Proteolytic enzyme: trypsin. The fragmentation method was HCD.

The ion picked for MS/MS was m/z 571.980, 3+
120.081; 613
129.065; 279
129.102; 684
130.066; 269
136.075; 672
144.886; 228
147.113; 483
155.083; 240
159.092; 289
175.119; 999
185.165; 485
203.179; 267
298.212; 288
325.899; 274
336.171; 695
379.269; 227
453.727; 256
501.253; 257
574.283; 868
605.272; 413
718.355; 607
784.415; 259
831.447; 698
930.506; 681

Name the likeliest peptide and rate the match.
* TKTENPLVLIDEVDK (confidence 99%)

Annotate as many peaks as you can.
129.102: y_1-H2O, 147.113: y_1, 336.171: b_6 2+, 574.283: b_5, 605.272: y_5, 718.355: y_6, 784.415: b_7, 831.447: y_7, 930.506: y_8

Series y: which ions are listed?
y1, y5, y6, y7 and y8.

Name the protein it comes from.
Lon protease homolog, mitochondrial (Lonp1, Q8CGK3, Mus musculus), residues 569 to 583.